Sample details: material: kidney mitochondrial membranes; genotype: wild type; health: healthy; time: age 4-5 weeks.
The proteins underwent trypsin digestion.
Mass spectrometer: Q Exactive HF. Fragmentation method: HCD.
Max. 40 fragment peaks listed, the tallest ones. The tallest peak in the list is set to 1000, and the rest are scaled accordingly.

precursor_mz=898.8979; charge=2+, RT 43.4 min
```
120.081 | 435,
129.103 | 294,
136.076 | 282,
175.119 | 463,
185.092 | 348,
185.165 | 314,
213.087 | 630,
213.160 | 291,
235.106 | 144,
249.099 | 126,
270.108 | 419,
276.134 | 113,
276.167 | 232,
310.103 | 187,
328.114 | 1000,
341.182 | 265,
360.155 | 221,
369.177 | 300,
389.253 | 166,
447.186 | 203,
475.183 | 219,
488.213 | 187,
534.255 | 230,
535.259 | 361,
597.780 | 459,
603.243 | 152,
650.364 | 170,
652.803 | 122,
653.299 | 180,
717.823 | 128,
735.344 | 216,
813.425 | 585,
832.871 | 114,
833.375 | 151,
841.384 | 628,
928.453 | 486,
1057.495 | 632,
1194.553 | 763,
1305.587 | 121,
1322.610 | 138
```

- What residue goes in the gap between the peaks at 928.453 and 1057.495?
  For a gap of 129.042, the match is glutamate (E), with residue mass 129.043.

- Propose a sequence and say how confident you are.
  1) DPDFQHEDYNFLTR | 0.99

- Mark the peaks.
  - 175.119: y1
- 276.167: y2
- 389.253: y3
- 650.364: y5
- 813.425: y6
- 928.453: y7
- 1057.495: y8
- 1194.553: y9
- 597.780: y9(2+)
- 1322.610: y10
- 735.344: y11(2+)
- 841.384: y13(2+)
- 213.087: b2
- 328.114: b3
- 475.183: b4
- 603.243: b5
- 1305.587: y10-NH3
- 652.803: y10-H2O(2+)
- 653.299: y10-NH3(2+)
- 832.871: y13-NH3(2+)
- 310.103: b3-H2O
- 185.092: a2
- 447.186: a4
- 276.134: internal FQ
- 360.155: internal PDF
- 488.213: internal PDFQ
- 120.081: Imm-F
- 136.076: Imm-Y
- 833.375: y13-NH3(2+) 13C

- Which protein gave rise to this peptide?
  Peroxisomal acyl-coenzyme A oxidase 1 (Acox1, Q9R0H0), residues 43 to 56; it is shared, with other genes numbering 1.